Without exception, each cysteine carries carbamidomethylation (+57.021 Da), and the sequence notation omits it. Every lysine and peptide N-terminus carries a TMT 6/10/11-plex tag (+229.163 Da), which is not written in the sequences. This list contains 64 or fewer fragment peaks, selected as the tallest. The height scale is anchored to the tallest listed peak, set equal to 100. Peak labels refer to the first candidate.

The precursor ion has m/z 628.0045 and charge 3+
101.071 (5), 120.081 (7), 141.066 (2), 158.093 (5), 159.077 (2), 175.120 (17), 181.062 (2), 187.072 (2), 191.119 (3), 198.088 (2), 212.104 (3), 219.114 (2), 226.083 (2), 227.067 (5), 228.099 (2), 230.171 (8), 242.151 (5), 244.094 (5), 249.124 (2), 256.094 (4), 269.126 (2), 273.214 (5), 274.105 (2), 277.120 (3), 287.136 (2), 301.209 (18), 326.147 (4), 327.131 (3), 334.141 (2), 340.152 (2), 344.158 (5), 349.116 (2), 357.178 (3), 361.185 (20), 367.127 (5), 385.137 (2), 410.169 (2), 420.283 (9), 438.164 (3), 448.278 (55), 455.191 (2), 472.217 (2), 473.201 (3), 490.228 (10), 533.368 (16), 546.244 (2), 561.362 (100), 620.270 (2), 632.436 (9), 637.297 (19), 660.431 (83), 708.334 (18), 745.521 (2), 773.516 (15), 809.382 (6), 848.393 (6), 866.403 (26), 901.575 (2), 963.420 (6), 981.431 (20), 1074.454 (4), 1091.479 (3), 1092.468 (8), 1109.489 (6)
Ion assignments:
b3: 561.362
b4: 660.431
b2: 448.278
y8: 866.403
y3: 361.185
y9: 981.431
y5: 637.297
b1: 301.209
y6: 708.334
y1: 175.120
a3: 533.368
b5: 773.516
y4: 490.228
a2: 420.283
a4: 632.436
y10-17: 1092.468
tag ion: 230.171
imm(F): 120.081
y10: 1109.489
y7: 809.382
y8-18: 848.393
y9-18: 963.420
int QD: 244.094
int LQ: 242.151
a1: 273.214
imm(Q): 101.071
y1-17: 158.093
y3-17: 344.158
int DGT-18: 256.094
y10-18: 1091.479
int AF-28: 191.119
int FE: 277.120
int LQD: 357.178
y4-17: 473.201
y5-17: 620.270
int EG: 187.072
int GT: 159.077
int GT-18: 141.066
int FE-28: 249.124
int AF: 219.114
b6: 901.575
int DGT: 274.105
a5: 745.521
y2-17: 287.136
y10-18^2: 546.244
y4-18: 472.217
int FEG: 334.141
Suggested sequence: AFLVLQDGTAFEGER, high
Modifications: only the fixed ones
Calculated mass: 1880.9835 Da
Precursor error: +4.3 ppm
Bonds covered: 13 of 14
From protein: Carbamoyl phosphate synthase small chain (carA, B8FT11)
Residues: 2-16
Organism: Desulfitobacterium hafniense
Measured neutral mass: 1880.992 Da
Residues the ladder does not order: G13-E14

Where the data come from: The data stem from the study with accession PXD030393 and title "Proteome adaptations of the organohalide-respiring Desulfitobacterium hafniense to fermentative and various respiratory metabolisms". Material from Desulfitobacterium hafniense DCB-2 was analysed. Sample conditions: strain: DCB-2; material: cells; extract: OFF-Gel peptide fraction; fraction: 01. Peptides were generated by digestion with trypsin. Acquisition details: instrument Orbitrap Fusion Lumos, fragmentation HCD.